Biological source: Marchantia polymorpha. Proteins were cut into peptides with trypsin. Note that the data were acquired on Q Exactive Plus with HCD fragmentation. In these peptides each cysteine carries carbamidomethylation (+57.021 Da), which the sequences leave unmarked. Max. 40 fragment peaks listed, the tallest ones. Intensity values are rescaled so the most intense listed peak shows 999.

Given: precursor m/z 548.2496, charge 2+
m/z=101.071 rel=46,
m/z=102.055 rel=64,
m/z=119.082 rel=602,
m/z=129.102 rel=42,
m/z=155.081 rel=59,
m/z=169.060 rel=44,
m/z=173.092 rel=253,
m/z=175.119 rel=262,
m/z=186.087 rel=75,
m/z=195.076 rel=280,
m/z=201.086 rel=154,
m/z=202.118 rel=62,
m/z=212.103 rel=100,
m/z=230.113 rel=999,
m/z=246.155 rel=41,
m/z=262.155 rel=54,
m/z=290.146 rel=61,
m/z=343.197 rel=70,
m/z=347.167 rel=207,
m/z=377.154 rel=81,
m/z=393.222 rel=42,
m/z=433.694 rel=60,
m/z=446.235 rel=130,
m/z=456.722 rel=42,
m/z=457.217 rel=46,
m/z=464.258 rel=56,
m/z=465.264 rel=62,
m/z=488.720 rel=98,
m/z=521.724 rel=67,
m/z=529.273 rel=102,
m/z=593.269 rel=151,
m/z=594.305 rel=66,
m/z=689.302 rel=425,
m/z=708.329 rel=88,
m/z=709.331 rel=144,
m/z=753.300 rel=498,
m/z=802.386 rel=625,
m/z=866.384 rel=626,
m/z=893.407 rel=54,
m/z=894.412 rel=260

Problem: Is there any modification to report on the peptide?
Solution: Yes, the peptide has oxidation on M5.

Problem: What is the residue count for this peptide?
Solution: Its length is 9 residues.

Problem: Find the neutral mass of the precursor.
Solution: 1094.485 Da. Working: subtract the proton mass 1.00728 from the m/z, then multiply by 2.

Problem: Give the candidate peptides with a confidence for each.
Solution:
  TQICM[Oxidation]VGDR (99%)

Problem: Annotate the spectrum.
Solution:
b2 230.113
y7 866.384
y7-CH4SO 802.386
y6 753.300
y6-CH4SO 689.302
y1 175.119
y3 347.167
y5 593.269
y4 446.235
y5-CH4SO 529.273
b2-H2O 212.103
y8-H2O²⁺ 488.720
y6²⁺ 377.154
b3 343.197
a2 202.118
y2 290.146
y7²⁺ 433.694
imm. Q 101.071

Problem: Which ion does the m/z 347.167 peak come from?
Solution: m/z 347.167 is due to y3, that is, the last 3 residues (GDR), charge 1+.

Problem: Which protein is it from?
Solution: phosphoglycolate phosphatase (Mp_1g26280, A0AAF6AUG4), residues 314 to 322; it is shared, with other genes numbering 1.

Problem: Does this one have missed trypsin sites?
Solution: No, none.

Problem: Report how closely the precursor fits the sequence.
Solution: The expected m/z is 548.2497, making the error -0.2 ppm.